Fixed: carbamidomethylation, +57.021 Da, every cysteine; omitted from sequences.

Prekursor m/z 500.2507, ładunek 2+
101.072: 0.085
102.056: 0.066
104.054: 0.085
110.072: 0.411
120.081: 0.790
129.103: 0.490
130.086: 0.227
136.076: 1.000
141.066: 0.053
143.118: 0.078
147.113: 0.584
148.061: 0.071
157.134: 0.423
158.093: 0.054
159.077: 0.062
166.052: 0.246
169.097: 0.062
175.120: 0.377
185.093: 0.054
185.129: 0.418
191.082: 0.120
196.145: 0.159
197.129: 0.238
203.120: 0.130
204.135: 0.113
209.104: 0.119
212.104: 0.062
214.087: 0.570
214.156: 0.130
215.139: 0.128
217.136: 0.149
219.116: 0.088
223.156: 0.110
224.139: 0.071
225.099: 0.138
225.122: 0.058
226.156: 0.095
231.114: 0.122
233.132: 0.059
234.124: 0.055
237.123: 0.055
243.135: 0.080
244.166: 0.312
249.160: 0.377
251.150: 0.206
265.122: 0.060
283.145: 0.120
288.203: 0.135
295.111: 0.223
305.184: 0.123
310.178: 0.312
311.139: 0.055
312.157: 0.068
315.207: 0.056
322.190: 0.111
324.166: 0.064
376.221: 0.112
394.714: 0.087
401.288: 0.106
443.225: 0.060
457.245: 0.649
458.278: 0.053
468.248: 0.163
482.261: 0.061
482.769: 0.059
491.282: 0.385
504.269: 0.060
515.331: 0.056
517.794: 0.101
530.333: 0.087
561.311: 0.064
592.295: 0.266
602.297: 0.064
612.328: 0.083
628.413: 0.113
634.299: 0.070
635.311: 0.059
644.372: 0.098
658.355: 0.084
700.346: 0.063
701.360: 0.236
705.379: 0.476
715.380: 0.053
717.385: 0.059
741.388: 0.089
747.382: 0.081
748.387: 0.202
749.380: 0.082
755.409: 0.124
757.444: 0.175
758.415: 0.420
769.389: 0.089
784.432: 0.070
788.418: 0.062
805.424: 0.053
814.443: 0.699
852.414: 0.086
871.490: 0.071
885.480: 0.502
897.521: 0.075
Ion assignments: 147.113 = y1 | 204.135 = y2 | 305.184 = y3 | 376.221 = y4 | 592.295 = y6 | 705.379 = y7 | 852.414 = y8 | 295.111 = b2 | 129.103 = y1-H2O | 130.086 = y1-NH3 | 237.123 = y5-H2O^2+ | 788.418 = y8-CH4SO | 231.114 = b2-CH4SO | 468.248 = precursor-CH4SO^2+ | 104.054 = imm(M) | 120.081 = imm(F)
Peptide matches: {"FM(ox)ITDATGK": "90%"}
Molecular formula: C43H70N10O15S
Calculated monoisotopic mass: 998.4743 Da
Precursor mass error: +12.6 ppm
Backbone bonds with an ion: 7 of 8
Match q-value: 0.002
Residues whose order the peaks leave open: T4-D5

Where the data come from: Peptides were produced with trypsin as the protease. Fragmented using HCD.